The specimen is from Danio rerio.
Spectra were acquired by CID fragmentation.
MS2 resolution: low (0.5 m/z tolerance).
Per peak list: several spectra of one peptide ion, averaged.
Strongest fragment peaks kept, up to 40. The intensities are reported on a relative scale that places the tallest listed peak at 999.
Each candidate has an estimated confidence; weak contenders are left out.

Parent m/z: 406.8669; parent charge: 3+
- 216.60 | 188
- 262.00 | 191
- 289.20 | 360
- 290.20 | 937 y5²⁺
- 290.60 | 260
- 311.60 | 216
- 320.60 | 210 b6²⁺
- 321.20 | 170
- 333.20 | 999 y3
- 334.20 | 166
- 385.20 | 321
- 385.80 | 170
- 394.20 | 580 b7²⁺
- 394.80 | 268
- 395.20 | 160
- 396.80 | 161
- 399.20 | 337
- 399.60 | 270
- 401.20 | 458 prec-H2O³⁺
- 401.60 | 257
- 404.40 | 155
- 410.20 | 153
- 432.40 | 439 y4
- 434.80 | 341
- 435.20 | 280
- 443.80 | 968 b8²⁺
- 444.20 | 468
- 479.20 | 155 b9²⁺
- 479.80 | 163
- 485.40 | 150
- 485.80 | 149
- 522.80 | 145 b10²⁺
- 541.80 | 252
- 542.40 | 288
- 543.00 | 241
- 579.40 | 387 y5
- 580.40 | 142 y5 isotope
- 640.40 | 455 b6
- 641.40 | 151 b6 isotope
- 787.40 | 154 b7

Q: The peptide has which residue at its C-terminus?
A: Arginine [R].

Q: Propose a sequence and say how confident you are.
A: QHSDTAFVASR
Match probability: 99%

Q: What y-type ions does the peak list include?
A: y3, y4 and y5.